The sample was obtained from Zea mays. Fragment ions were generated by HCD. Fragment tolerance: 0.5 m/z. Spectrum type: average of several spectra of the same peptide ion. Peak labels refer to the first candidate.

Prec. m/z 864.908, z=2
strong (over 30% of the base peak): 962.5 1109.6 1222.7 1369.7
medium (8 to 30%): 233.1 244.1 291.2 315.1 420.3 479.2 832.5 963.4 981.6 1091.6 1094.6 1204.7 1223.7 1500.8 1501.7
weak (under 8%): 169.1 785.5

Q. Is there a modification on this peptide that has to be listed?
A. Affirmative: carbamidomethylation on C7.

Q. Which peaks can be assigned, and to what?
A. 1109.6 -> y9+; 1222.7 -> y10+; 962.5 -> y8+; 1369.7 -> y11+; 1223.7 -> y10+ isotope; 291.2 -> y3+; 1500.8 -> y12+; 479.2 -> a4+; 963.4 -> y8+ isotope; 1501.7 -> y12+ isotope; 1091.6 -> y9-H2O+; 1204.7 -> y10-H2O+; 420.3 -> y4+; 785.5 -> y7-NH3+

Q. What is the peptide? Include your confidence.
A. VEMFIFC[Carbamidomethyl]RPEESGK (prob. 0.99)

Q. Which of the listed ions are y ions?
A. y3, y4, y8, y9, y10, y11 and y12.

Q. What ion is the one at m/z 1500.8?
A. m/z 1500.8 corresponds to y12+, i.e. the last 12 residues (MFIFCRPEESGK), charge 1+.